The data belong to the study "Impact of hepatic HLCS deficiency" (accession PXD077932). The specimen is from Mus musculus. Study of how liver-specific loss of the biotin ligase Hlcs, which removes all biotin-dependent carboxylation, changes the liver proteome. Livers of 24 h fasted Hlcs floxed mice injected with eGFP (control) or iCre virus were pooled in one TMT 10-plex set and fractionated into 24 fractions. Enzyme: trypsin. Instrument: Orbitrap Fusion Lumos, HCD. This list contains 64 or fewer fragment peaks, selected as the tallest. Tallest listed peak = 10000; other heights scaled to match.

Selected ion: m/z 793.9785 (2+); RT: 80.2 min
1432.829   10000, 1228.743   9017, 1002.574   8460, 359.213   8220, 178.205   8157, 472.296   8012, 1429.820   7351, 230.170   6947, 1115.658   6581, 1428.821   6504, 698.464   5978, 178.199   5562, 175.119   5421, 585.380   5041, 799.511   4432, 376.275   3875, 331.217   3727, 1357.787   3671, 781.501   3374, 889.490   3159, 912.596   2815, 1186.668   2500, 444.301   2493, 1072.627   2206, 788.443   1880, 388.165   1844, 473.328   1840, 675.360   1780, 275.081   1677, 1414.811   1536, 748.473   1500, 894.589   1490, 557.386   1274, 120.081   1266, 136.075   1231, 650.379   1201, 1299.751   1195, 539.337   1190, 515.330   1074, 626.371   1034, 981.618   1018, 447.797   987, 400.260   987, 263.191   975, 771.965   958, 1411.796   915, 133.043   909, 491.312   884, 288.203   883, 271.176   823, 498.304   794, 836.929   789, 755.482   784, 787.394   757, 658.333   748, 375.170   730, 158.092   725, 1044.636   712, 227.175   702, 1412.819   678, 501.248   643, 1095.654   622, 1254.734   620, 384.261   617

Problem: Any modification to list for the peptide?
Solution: Yes, the peptide bears a TMT 6/10/11-plex tag on the N-terminus and carbamidomethylation on C7.

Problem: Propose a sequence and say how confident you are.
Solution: (tmt)-ELILTLC(cam)NLIR
Confidence: near certain, 99%
Not ruled out: none

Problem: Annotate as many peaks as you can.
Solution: 175.119 y1 +R; 288.203 y2 +I; 515.330 y4 +NL; 675.360 y5 +C(cam); 788.443 y6 +L; 889.490 y7 +T; 1002.574 y8 +L; 1115.658 y9 +I; 1228.743 y10 +L; 359.213 b1 +(tmt)-E; 472.296 b2 +L; 585.380 b3 +I; 698.464 b4 +L; 799.511 b5 +T; 912.596 b6 +L; 1072.627 b7 +C(cam); 1186.668 b8 +N; 1299.751 b9 +L; 158.092 y1-NH3; 271.176 y2-NH3; 384.261 y3-NH3; 498.304 y4-NH3; 658.333 y5-NH3; 781.501 b5-H2O; 894.589 b6-H2O; 331.217 a1; 444.301 a2; 557.386 a3; 1044.636 a7; 227.175 internal LI; 275.081 internal C(cam)N; 375.170 internal TLC(cam); 388.165 internal LC(cam)N; 501.248 internal LC(cam)NL; 133.043 immonium C(cam); 230.170 whole tag

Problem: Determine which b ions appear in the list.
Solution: b1, b2, b3, b4, b5, b6, b7, b8 and b9.